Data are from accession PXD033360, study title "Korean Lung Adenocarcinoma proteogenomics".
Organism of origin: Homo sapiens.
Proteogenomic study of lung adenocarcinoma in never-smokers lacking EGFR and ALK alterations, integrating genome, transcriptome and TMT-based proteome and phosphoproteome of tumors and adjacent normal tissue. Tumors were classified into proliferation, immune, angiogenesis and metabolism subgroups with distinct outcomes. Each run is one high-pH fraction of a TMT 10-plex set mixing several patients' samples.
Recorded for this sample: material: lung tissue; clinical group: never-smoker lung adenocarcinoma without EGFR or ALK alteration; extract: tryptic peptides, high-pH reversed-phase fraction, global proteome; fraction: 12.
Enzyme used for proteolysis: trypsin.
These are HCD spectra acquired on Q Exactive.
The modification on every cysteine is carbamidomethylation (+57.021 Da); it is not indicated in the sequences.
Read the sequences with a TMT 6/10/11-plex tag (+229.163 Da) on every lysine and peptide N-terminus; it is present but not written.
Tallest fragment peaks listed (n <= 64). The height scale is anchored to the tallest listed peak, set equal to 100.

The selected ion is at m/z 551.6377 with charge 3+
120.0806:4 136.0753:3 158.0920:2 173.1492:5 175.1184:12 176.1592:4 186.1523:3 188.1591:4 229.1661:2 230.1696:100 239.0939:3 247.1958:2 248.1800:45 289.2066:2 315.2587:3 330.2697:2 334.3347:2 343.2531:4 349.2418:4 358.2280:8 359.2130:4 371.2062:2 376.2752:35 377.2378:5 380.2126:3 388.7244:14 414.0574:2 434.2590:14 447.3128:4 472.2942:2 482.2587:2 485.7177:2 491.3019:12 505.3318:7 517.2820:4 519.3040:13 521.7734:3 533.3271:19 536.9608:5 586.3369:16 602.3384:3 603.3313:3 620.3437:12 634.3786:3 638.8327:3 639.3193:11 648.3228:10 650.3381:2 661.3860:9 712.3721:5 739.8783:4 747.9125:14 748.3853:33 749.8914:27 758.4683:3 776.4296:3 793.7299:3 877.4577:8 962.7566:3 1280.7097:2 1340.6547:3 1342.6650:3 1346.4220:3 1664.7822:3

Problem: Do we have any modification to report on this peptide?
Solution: Yes, the peptide is modified: deamidation on Q8.

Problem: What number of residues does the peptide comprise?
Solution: The peptide is 10 residues long.

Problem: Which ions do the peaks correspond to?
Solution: y1 = 376.2752 | y2 = 491.3019 | y3 = 620.3437 | y4²⁺ = 388.7244 | y9²⁺ = 638.8327 | b1 = 377.2378 | b2 = 434.2590 | b3 = 533.3271 | b4 = 661.3860 | b6 = 877.4577 | b7²⁺ = 517.2820 | b9²⁺ = 639.3193 | y3-H2O = 602.3384 | y4-NH3²⁺ = 380.2126 | a1 = 349.2418 | a3 = 505.3318 | F immonium = 120.0806 | cleaved tag = 230.1696

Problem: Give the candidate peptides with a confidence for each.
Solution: FGVQTDRQ(+0.98)DK (prob. 0.99)

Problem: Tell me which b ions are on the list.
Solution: b1, b2, b3, b4, b6, b7 and b9.

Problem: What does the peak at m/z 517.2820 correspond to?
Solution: The peak at m/z 517.2820 is assigned to b7²⁺, which represents the first 7 residues (FGVQTDR), charge 2+.